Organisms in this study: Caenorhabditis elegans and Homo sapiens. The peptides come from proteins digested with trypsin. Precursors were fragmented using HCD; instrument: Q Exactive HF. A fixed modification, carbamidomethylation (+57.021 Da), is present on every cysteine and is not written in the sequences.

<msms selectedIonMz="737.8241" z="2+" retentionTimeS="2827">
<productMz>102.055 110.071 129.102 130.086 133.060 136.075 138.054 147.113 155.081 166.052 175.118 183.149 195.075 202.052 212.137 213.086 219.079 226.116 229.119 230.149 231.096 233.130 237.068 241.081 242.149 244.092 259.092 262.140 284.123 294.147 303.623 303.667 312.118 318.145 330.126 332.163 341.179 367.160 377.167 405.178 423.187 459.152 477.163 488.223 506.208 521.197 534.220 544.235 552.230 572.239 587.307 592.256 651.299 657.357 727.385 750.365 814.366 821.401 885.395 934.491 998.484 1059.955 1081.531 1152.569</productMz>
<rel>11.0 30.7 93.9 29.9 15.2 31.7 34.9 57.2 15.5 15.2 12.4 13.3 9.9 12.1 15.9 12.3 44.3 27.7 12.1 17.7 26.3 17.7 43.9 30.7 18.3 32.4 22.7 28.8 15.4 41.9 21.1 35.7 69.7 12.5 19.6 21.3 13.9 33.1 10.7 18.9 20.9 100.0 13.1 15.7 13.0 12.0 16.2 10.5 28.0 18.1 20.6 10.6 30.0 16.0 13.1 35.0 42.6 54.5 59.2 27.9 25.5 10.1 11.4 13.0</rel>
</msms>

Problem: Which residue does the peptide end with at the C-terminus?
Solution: The residue is lysine (K).

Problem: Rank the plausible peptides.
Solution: EEAM[+15.9949]IAYVEEM[+15.9949]K [99%]

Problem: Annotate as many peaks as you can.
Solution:
ion	m/z
y(1)	147.113
y(2)	294.147
y(3)	423.187
y(4)	552.230
y(5)	651.299
y(6)	814.366
y(7)	885.395
y(8)	998.484
b(2)	259.092
b(3)	330.126
b(4)	477.163
y(1)-H2O	129.102
y(1)-NH3	130.086
y(2)-CH4SO	230.149
y(3)-H2O	405.178
y(4)-H2O	534.220
y(6)-CH4SO	750.365
y(7)-CH4SO	821.401
b(2)-H2O	241.081
b(3)-H2O	312.118
b(4)-H2O	459.152
b(5)-H2O	572.239
a(1)	102.055
a(2)	231.096
int. AM[+15.9949]	219.079
int. VE	229.119
int. AM[+15.9949]I	332.163
imm(Y)	136.075

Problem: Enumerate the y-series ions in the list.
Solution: y1, y2, y3, y4, y5, y6, y7 and y8.

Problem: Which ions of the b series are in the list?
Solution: b2, b3 and b4.